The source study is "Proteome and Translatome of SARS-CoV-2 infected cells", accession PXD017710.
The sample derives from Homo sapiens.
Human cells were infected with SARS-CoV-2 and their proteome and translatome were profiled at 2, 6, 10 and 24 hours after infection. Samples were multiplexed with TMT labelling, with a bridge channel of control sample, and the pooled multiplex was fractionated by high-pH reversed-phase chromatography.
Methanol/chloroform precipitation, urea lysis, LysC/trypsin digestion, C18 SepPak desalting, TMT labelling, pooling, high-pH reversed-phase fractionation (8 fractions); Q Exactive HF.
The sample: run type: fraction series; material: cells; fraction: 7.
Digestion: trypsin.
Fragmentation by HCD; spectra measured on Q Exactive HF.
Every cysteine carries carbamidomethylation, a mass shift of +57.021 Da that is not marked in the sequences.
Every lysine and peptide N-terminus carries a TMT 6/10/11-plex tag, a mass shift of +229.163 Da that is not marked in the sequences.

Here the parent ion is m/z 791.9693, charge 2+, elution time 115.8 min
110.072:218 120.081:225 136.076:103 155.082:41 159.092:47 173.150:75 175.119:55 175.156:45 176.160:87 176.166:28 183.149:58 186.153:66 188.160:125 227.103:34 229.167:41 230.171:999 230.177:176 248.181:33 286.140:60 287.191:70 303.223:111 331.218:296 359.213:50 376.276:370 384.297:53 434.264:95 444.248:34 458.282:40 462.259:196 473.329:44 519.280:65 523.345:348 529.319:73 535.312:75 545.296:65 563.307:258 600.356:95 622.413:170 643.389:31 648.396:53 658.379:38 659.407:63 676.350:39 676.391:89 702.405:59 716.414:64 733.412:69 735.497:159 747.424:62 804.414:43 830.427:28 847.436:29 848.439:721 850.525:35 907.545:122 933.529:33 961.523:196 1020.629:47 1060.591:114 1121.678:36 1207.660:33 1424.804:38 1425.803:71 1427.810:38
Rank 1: TMTLGDIVFK (confidence 0.99)
Calculated monoisotopic mass: 1581.9206 Da | Intensity explained: 69% | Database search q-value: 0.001 | Measured neutral mass: 1581.924 Da | Termini: one end was not made by the enzyme | Residues whose order the peaks leave open: none
Marked peaks:
immonium F	120.081
cleaved tag	230.171
internal LGD	286.140
a1	303.223
b1	331.218
y1	376.276
a2	434.264
b2-H2O	444.248
b2	462.259
y2	523.345
a3	535.312
b3-H2O	545.296
b3	563.307
y3	622.413
a4	648.396
b4-H2O	658.379
b4	676.391
b5	733.412
y4	735.497
b6-H2O	830.427
b6	848.439
y5	850.525
y6	907.545
a7	933.529
b7	961.523
y7	1020.629
b8	1060.591
y8	1121.678
b9	1207.660